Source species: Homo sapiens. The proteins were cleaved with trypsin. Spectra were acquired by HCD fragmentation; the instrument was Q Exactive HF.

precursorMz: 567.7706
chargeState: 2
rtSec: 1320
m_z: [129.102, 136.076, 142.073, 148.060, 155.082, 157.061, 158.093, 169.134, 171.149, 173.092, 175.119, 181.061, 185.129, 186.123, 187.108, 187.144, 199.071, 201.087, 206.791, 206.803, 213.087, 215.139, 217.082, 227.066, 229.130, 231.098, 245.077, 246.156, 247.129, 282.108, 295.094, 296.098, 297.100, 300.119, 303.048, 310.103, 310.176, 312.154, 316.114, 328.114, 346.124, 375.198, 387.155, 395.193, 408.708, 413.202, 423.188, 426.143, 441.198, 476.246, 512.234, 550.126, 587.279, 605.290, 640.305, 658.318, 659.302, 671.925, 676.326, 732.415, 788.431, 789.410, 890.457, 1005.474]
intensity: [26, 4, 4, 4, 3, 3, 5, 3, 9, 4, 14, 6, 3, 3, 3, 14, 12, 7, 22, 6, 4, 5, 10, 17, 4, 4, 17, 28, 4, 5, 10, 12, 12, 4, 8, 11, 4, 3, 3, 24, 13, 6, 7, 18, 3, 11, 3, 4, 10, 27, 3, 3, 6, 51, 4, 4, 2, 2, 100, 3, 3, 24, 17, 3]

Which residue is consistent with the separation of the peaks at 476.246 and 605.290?
A gap of 129.044 fits glutamate (E), residue mass 129.043.

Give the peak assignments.
* 175.119 = y1 +R
* 246.156 = y2 +A
* 375.198 = y3 +E
* 476.246 = y4 +T
* 605.290 = y5 +E
* 676.326 = y6 +A
* 789.410 = y7 +L
* 890.457 = y8 +T
* 245.077 = b2 +ED
* 346.124 = b3 +T
* 158.093 = y1-NH3
* 229.130 = y2-NH3
* 587.279 = y5-H2O
* 658.318 = y6-H2O
* 659.302 = y6-NH3
* 227.066 = b2-H2O
* 328.114 = b3-H2O
* 441.198 = b4-H2O
* 512.234 = b5-H2O
* 217.082 = a2
* 173.092 = int(AE-CO)
* 185.129 = int(LA)
* 187.144 = int(TL-CO)
* 201.087 = int(AE)
* 213.087 = int(ET-H2O)
* 215.139 = int(TL)
* 231.098 = int(ET)

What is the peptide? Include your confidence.
EDTLAETEAR
Estimated confidence: secure

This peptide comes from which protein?
Keratin, type I cytoskeletal 19 (KRT19, P08727), residues 321 to 330.